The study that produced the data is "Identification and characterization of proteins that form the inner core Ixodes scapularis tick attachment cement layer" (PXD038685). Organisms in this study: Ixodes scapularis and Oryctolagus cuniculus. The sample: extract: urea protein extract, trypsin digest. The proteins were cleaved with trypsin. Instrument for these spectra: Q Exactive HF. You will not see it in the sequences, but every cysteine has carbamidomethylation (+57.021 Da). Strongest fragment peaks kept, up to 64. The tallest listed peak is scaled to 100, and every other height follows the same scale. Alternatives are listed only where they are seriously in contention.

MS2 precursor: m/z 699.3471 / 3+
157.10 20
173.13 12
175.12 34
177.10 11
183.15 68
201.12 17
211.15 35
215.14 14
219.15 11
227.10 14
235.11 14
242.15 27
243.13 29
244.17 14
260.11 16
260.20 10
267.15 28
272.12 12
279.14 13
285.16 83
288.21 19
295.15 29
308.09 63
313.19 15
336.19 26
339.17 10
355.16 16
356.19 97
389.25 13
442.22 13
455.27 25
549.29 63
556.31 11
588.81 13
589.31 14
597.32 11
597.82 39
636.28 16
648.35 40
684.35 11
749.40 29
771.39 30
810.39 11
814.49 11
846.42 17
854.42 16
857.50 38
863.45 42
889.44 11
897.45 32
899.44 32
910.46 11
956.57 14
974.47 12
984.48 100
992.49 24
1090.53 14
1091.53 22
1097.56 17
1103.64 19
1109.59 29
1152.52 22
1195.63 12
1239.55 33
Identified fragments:
y1+ +R	175.12
y2+ +L	288.21
y3+ +T	389.25
y4+ +C	549.29
y5+ +V	648.35
y6+ +T	749.40
y7+ +N	863.45
y8+ +E	992.49
y9+ +C	1152.52
y10+ +S	1239.55
b1+ +[+43.0058]-L	157.10
b2+ +Q	285.16
b3+ +A	356.19
b4+ +V	455.27
b5+ +T	556.31
y7-NH3+	846.42
y8-H2O+	974.47
b2-H2O+	267.15
b3-NH3+	339.17
Ranking:
#1 [+43.0058]-LQAVTTSLSCENTVCTLR | probable
Mods: carbamylation on the N-terminus
Matched intensity: 38%
Backbone bonds with an ion: 15 of 17
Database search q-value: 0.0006
From protein: Microplusin preprotein-like (Q4PMP5)
Residues: 63-80
Organism: Ixodes scapularis
Observed mass: 2095.019 Da
Order taken from the database: T6-L8